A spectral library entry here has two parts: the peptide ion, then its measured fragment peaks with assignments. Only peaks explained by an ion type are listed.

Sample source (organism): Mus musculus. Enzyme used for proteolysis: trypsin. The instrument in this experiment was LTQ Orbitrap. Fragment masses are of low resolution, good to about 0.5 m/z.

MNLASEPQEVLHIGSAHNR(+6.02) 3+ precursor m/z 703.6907
246.15 = 6 <b2>;
359.28 = 7 <b3>;
430.16 = 3 <b4>;
646.23 = 3 <b6>;
647.40 = 6 <y6>;
732.55 = 47 <y13^2+>;
796.87 = 15 <y14^2+>;
840.40 = 71 <y15^2+>;
876.18 = 100 <y16^2+>;
932.63 = 63 <y17^2+>;
989.77 = 13 <y18^2+>
Confidence: 0.99

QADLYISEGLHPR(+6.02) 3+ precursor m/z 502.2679
278.23 = 21 <y2>;
293.22 = 10 <y5^2+>;
348.90 = 5 <y6-H2O^2+>;
387.31 = 9 <b7-H2O^2+>;
401.21 = 50 <y7^2+>;
410.28 = 5 <b4-H2O>;
411.10 = 10 <b4-NH3>;
415.26 = 25 <y3>;
457.96 = 100 <y8^2+>;
480.12 = 11 <b9-H2O^2+>;
489.69 = 11 <b9^2+>;
528.28 = 8 <y4>;
539.16 = 65 <y9^2+>;
573.12 = 24 <b5-H2O>;
585.20 = 28 <y5>;
595.82 = 9 <y10^2+>;
605.17 = 23 <b11-H2O^2+>;
653.49 = 24 <y11^2+>;
686.20 = 26 <b6-H2O>;
687.17 = 10 <b6-H2O M+1>;
714.37 = 7 <y6>;
801.30 = 18 <y7>
Confidence: 0.99